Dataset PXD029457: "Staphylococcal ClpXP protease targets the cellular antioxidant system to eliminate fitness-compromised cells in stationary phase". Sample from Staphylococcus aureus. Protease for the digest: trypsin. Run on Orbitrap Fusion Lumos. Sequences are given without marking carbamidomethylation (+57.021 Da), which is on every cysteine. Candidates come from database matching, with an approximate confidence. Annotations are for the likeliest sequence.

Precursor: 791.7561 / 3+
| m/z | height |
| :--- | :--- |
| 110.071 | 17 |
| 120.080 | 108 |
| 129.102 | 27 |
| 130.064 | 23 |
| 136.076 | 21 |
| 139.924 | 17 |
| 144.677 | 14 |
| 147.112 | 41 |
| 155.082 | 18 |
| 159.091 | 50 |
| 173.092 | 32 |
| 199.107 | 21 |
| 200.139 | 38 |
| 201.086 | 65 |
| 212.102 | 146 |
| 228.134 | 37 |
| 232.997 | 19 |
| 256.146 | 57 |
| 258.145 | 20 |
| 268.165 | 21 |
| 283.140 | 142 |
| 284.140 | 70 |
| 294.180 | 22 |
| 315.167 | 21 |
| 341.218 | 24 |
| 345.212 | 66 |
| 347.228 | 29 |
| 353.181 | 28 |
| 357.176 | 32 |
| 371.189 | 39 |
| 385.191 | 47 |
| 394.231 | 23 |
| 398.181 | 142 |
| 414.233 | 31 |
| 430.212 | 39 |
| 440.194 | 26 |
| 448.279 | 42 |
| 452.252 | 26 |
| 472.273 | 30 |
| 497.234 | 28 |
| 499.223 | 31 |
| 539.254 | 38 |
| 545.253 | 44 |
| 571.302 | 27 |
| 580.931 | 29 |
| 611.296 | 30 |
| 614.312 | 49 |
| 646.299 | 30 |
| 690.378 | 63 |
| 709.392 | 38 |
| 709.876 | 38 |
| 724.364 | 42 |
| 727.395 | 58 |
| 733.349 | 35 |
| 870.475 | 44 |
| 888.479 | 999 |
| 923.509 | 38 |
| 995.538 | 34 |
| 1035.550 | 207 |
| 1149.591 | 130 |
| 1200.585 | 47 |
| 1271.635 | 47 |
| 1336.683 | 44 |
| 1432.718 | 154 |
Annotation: y1+ +K (147.112); y3+ +SL (347.228); y4+ +T (448.279); y6+ +NQ (690.378); y8+ +PT (888.479); y9+ +F (1035.550); y10+ +N (1149.591); y12+ +PW (1432.718); b2+ +EA (201.086); b4+ +IG (371.189); b7+ +VSG (614.312); b8+ +L (727.395); y1-H2O+ (129.102); y8-H2O+ (870.475); b4-H2O+ (353.181); b5-H2O+ (452.252); b8-H2O+ (709.392); b10-H2O+ (923.509); a2+ (173.092); internal-TP (199.107); internal-PW-CO (256.146); internal-SGL (258.145); internal-PW (284.140); internal-AIGV (341.218); internal-PWN (398.181); internal-PWNF (545.253); immonium F (120.080); immonium W (159.091)
Best match: EAIGVSGLITPWNFPTNQTSLK 99%
PTMs: none
Precursor error: +3.7 ppm
Organism: Staphylococcus aureus
Precursor neutral mass: 2372.246 Da
Order taken from the database: E1-A2, I3-G4, V5-G7, I9-T10, P11-W12, P15-T16, N17-Q18, S20-L21